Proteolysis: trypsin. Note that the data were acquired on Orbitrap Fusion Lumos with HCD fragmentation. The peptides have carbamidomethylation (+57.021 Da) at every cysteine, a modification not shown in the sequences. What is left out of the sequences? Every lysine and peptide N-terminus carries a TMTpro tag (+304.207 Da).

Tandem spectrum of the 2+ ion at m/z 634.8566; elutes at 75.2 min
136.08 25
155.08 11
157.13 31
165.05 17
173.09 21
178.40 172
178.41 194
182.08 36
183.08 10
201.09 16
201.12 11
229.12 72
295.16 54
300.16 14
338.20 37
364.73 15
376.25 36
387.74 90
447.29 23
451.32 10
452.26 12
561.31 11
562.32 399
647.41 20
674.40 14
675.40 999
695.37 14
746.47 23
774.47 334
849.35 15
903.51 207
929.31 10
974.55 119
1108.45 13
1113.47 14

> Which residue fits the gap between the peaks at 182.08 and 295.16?
The distance between the peaks is 113.08, which fits the residue mass of leucine or isoleucine (L/I), 113.08.

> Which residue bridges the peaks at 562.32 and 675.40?
Spacing 113.08 -> leucine or isoleucine (L/I), residue mass 113.08.

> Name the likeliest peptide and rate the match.
1. AADLVEALY (prob. 0.99)

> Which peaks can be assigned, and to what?
mz,ion
136.08,Imm-Y
173.09,internal EA-CO
182.08,y1
183.08,internal EA-H2O
201.09,internal EA
201.12,internal DL-CO
229.12,internal DL
295.16,y2
300.16,internal ADL
376.25,b1
447.29,b2
562.32,b3
647.41,a4
675.40,b4
746.47,a5
774.47,b5
903.51,b6
974.55,b7

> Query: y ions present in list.
y1 and y2.

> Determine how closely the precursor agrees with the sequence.
Theory gives m/z 634.8565; the error is then +0.1 ppm.

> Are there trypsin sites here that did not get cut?
No site was missed.

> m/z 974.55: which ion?
That's b7 at m/z 974.55, in other words the first 7 residues (AADLVEA), charge 1+.